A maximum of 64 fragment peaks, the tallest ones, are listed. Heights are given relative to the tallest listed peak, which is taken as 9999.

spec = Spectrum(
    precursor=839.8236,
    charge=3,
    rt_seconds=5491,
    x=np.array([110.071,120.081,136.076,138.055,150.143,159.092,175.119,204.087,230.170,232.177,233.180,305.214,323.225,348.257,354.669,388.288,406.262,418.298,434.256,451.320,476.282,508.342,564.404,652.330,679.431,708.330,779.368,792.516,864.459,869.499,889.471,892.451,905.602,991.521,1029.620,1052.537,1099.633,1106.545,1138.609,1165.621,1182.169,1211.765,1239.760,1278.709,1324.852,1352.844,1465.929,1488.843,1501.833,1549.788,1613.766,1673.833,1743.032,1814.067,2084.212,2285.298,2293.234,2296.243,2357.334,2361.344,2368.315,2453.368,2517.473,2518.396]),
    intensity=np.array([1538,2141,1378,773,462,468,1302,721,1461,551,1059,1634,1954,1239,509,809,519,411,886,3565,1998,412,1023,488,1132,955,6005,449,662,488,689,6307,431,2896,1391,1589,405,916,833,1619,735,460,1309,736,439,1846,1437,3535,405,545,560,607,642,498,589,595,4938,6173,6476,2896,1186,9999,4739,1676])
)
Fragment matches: 136.076 (imm(Y)), 175.119 (y1), 305.214 (intact tag), 406.262 (a1), 434.256 (b1), 476.282 (y4), 889.471 (y8), 1029.620 (b3), 1052.537 (y9), 1165.621 (y10), 1211.765 (a5), 1239.760 (b5), 1278.709 (y11), 1324.852 (a6), 1352.844 (b6), 1465.929 (b7), 1488.843 (y13), 1743.032 (b9), 1814.067 (b10), 2084.212 (y15), 2517.473 (p)
Peptide: [+304.2071]-EYK[+304.2071]PLIIYNAIDSLTR
Confidence: near certain
Next best: none in contention
Modified residues: a TMTpro tag on the N-terminus and a TMTpro tag on K3
Elemental formula: C104[13C]14H191N23[15N]4O32
Theoretical neutral mass: 2516.4500 Da
Share of listed intensity explained: 27%
Bond coverage: 10 of 15
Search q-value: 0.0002
Source protein: Guanine nucleotide-binding protein G(z) subunit alpha (Gnaz, P19627)
Location: 68-83
Taxon: Rattus norvegicus
Precursor neutral mass: 2516.449 Da

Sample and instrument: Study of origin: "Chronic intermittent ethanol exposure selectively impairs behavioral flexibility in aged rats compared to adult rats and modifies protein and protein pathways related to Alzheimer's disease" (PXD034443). The sample originates from Rattus norvegicus. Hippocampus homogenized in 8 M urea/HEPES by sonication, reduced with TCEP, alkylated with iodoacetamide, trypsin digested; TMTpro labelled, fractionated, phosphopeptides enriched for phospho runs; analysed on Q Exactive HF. Experimental condition: material: hippocampus; time: aged (70 weeks old at start); tmt mix: ethanol gavage and water gavage rats; fraction: 21. Proteins were digested with trypsin. What were the spectra measured on? Q Exactive HF.